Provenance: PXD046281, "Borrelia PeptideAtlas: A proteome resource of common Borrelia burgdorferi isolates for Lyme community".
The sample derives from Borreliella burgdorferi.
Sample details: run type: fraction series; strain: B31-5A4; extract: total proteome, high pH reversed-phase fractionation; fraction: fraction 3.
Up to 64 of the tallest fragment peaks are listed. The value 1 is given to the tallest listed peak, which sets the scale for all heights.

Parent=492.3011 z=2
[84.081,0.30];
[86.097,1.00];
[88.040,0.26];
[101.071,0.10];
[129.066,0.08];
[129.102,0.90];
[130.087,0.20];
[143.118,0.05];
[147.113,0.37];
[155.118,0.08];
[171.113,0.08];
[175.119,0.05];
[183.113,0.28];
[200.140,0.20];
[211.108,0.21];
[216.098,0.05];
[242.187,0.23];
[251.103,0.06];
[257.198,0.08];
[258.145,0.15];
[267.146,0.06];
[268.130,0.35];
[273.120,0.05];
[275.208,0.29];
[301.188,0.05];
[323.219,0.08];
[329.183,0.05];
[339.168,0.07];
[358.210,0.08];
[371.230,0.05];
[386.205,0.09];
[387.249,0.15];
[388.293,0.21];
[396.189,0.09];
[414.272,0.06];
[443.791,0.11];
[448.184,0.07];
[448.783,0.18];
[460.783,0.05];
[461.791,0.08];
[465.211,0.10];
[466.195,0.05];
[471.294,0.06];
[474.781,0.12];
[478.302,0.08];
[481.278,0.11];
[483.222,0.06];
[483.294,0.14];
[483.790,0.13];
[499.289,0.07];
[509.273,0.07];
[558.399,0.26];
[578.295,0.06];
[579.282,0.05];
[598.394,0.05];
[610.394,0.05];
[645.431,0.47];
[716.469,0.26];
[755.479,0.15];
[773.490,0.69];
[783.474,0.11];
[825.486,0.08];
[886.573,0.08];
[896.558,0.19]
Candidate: [-18.0106]-EKIQN[+0.9840]IKK, 0.85
Modifications: cyclisation to pyroglutamate on the N-terminus and deamidation on N5; Chemical formula: C44H78N12O13; Error: +6.6 ppm; Order not fixed by the main ion series: E1-Q4
Labelled peaks: imm(L/I) at 86.097, y1-H2O at 129.102, y1 at 147.113, imm(K-NH3) at 84.081, y2 at 275.208, y3 at 388.293, y1-NH3 at 130.087, precursor-H2O(2+) at 483.294, precursor-NH3(2+) at 483.790, b4 at 481.278, imm(Q) at 101.071, y2-H2O at 257.198, b5-H2O at 578.295, b5-NH3 at 579.282